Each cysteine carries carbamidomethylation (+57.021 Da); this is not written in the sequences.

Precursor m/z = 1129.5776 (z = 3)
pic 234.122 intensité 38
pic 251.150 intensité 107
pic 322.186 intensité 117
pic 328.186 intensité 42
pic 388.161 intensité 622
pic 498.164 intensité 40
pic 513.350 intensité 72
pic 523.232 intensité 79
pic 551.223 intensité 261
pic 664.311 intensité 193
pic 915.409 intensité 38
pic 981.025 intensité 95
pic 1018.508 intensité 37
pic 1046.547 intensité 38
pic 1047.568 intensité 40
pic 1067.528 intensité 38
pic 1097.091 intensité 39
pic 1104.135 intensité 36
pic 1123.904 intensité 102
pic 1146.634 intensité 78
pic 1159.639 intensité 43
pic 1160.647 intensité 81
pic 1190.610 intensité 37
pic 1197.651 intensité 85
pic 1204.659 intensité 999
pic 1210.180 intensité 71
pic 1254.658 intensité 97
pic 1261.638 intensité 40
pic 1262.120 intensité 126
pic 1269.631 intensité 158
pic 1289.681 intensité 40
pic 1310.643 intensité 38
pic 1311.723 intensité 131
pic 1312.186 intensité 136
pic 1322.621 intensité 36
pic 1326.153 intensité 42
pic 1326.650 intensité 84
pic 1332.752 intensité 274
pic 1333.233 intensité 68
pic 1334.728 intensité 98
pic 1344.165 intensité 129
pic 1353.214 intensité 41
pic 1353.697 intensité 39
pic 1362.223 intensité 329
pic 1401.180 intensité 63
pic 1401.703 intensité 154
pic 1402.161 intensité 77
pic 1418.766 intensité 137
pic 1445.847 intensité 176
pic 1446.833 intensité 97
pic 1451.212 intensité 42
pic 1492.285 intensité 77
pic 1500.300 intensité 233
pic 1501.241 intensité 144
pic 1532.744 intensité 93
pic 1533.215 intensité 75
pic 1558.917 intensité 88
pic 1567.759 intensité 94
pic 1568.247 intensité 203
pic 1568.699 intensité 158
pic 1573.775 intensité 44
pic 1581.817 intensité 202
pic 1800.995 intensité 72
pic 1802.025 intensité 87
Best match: SHYYITNDTVQTYNQLLKPTLSEIELFR - almost certain, 99%
Modifications: none
Formula: C154H236N38O48
Intensity explained: 57%
Species: Homo sapiens
Observed mass: 3385.711 Da
Fragment annotation:
* 322.186 = y2
* 388.161 = b3
* 523.232 = a4
* 551.223 = b4
* 664.311 = b5
* 1097.091 = y18++
* 1123.904 = precursor-NH3+++
* 1146.634 = y19++
* 1204.659 = y10
* 1254.658 = y21++
* 1322.621 = b11
* 1332.752 = y11
* 1353.214 = y23-H2O++
* 1353.697 = y23-NH3++
* 1362.223 = y23++
* 1418.766 = y24++
* 1445.847 = y12
* 1500.300 = y25++
* 1558.917 = y13
* 1568.699 = b13-H2O
* 1581.817 = y26++
* 1800.995 = y15

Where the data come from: The sample derives from Homo sapiens. The sample: run type: fraction series; strain: Hep3B; material: cells; health: hepatocellular carcinoma; method: Q Exactive, data-dependent LC-MS/MS; fraction: fraction 16. The spectra were recorded with HCD fragmentation.